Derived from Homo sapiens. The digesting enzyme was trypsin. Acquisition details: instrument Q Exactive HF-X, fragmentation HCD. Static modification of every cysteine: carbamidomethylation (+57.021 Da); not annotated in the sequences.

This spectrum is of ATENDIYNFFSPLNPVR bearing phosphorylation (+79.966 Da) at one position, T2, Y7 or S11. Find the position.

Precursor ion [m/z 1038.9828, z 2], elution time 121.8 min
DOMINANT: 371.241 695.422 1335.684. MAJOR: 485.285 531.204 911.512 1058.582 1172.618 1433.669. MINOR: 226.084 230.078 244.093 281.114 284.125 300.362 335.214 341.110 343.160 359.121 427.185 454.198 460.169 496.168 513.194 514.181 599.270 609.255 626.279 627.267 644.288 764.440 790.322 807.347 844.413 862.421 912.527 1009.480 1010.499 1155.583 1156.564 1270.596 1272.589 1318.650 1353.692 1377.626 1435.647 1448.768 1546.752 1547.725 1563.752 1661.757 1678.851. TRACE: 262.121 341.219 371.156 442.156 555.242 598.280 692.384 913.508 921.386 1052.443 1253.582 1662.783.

S11 carries the modification: ATENDIYNFFS[+79.9663]PLNPVR. When tested against y(7) at 862.421, y(9) at 1156.564 and y(10) at 1270.596, the placement at S11 holds and the placement at Y7 does not. Looking at b(5) at 531.204, y(10) at 1270.596 and y(11) at 1433.669, the match is with S11, not with T2.

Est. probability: 0.99
Peaks accounted for: 371.241 = y(3), 485.285 = y(4), 695.422 = y(6), 862.421 = y(7), 1009.480 = y(8), 1156.564 = y(9), 1270.596 = y(10), 1433.669 = y(11), 1546.752 = y(12), 1661.757 = y(13), 531.204 = b(5), 644.288 = b(6), 807.347 = b(7), 921.386 = b(8), 764.440 = y(7)-H3PO4, 844.413 = y(7)-H2O, 911.512 = y(8)-H3PO4, 1058.582 = y(9)-H3PO4, 1172.618 = y(10)-H3PO4, 1253.582 = y(10)-NH3, 1335.684 = y(11)-H3PO4, 1448.768 = y(12)-H3PO4, 284.125 = b(3)-H2O, 513.194 = b(5)-H2O, 514.181 = b(5)-NH3, 626.279 = b(6)-H2O, 627.267 = b(6)-NH3, 790.322 = b(7)-NH3, 226.084 = int(EN-H2O), 230.078 = int(ND), 244.093 = int(EN), 262.121 = int(NF), 341.110 = int(END-H2O), 343.160 = int(NDI), 359.121 = int(END), 460.169 = int(TEND)